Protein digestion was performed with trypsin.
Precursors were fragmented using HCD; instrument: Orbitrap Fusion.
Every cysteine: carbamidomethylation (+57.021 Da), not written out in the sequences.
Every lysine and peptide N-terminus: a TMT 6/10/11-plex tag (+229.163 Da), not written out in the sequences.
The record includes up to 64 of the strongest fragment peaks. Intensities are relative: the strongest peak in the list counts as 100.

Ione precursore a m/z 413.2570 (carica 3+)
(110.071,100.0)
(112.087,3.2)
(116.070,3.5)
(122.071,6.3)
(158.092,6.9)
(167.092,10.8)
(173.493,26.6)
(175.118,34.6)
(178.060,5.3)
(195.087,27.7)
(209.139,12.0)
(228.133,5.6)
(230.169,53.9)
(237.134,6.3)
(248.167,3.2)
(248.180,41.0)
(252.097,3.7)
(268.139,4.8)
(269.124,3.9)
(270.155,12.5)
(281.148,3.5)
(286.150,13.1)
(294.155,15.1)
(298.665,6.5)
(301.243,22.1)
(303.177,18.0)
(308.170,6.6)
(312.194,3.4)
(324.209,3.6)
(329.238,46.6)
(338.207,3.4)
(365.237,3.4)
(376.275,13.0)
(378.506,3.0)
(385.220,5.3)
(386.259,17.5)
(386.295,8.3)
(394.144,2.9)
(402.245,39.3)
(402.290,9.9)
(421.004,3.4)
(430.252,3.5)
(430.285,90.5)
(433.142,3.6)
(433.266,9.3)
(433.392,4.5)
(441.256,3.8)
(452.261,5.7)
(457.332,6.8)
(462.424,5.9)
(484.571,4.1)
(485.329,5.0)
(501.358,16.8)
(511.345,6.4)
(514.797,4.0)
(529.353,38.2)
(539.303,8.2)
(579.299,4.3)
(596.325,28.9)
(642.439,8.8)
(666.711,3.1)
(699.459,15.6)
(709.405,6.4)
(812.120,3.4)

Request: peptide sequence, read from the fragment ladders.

Precursor record: m/z 413.2570 | charge 3+ | neutral mass 1236.749 Da.

Start at 19.018 (water plus a proton) and follow the y series from the C-terminus:
y1 175.118: +156.100 = R
y2 303.177: +128.059 = Q
y3 402.245: +99.068 = V
y4 539.303: +137.058 = H
y5 596.325: +57.022 = G
y6 709.405: +113.080 = L/I
Gap between the last y ion and the whole peptide (MH+): 528.35 = a gap (residues unknown)

Start at 1.007 (a proton) and follow the b series from the N-terminus:
b1 329.238: +328.231 = V with the terminal +229.16
b2 430.285: +101.047 = T
b3 529.353: +99.068 = V
b4 642.439: +113.086 = L/I
b5 699.459: +57.020 = G

The assignment is VTVLGHVQR, and calculation gives its mass as 1236.751 Da. These steps cannot tell L from I.

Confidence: near certain
Labelled peaks: [(110.07, "imm. H"), (112.09, "imm. R-17"), (158.09, "y1-17"), (167.09, "internal GH-28"), (175.12, "y1"), (195.09, "internal GH"), (209.14, "internal HV-28"), (228.13, "internal VQ"), (230.17, "tag ion"), (237.13, "internal HV"), (270.16, "y4^2"), (286.15, "y2-17"), (294.16, "internal GHV"), (298.67, "y5^2"), (301.24, "a1"), (303.18, "y2"), (308.17, "internal LGH"), (329.24, "b1"), (385.22, "y3-17"), (402.25, "y3"), (402.29, "a2"), (430.29, "b2"), (501.36, "a3"), (511.35, "b3-18"), (529.35, "b3"), (539.30, "y4"), (579.30, "y5-17"), (596.33, "y5"), (642.44, "b4"), (699.46, "b5"), (709.41, "y6")]